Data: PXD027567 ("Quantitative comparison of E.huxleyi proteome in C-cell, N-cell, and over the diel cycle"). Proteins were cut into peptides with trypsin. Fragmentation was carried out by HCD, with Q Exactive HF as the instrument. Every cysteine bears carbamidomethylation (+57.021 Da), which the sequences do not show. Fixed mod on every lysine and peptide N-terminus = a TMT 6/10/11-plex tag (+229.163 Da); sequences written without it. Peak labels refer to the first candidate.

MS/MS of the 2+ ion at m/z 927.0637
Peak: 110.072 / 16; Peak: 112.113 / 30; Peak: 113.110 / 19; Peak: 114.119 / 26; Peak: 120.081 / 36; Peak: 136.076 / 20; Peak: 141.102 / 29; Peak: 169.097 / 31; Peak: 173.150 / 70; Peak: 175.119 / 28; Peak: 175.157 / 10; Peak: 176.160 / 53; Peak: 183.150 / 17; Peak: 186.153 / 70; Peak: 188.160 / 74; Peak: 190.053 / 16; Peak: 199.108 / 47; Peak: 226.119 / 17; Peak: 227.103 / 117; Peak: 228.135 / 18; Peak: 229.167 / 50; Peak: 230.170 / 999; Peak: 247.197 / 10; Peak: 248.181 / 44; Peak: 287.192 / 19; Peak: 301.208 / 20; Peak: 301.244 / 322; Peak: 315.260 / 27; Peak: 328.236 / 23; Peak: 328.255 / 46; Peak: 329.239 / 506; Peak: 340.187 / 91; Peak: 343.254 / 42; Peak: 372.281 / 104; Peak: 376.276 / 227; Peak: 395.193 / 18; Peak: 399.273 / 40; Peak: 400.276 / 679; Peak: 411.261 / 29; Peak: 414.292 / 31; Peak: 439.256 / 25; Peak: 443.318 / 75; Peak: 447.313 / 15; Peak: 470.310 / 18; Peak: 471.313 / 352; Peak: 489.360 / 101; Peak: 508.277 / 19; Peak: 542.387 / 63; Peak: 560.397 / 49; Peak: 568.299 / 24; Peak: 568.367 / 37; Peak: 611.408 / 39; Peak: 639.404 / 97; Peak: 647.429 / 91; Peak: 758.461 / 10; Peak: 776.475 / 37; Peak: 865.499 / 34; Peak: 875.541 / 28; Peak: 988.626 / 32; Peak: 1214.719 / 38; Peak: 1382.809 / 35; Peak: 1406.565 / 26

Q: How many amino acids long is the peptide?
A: It contains 14 residues.

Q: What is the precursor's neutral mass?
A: 1852.113 Da, which is the difference m/z − 1.00728 multiplied by 2.

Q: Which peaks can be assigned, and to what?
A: 141.102: int(AP-28); 169.097: int(AP); 199.108: int(PE-28); 227.103: int(PE); 230.170: intact tag; 301.244: a1; 329.239: b1; 340.187: int(PEL); 372.281: a2; 376.276: y1; 395.193: int(PAPE); 400.276: b2; 439.256: int(PELV); 443.318: a3; 471.313: b3; 489.360: y2; 508.277: int(PAPEL); 542.387: y3-18; 560.397: y3; 568.299: int(PELVE); 568.367: b4; 611.408: a5; 639.404: b5; 647.429: y4; 758.461: y5-18; 776.475: y5; 865.499: b7; 875.541: y6; 988.626: y7; 1214.719: y9; 1382.809: y11

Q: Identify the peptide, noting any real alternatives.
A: VAAPAPELVESALK
Probability correct: 0.99

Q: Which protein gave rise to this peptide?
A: glucose-6-phosphate 1-epimerase (EHUX00137_LOCUS31545, A0A6V2TXV1), residues 30 to 43 (shared; other genes: 2).